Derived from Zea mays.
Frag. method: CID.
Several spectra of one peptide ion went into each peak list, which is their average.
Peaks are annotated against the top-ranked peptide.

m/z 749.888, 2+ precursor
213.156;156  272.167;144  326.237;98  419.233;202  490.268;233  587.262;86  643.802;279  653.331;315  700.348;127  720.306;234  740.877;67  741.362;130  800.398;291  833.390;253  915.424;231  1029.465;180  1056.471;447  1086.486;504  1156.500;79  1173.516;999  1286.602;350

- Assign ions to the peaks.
  272.17 y2, 419.23 y3, 490.27 y4, 653.33 y5, 800.40 y6, 915.42 y7, 1029.47 y8, 1086.49 y9, 1173.52 y10, 587.26 y10++, 1286.60 y11, 643.80 y11++, 700.35 y12++, 213.16 b2, 326.24 b3, 1156.50 y10-NH3, 740.88 prec-H2O++, 741.36 prec-NH3++

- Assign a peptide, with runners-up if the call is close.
  - VLISGNDFYAFPR (prob. 99%)

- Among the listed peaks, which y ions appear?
  y2, y3, y4, y5, y6, y7, y8, y9, y10, y11 and y12.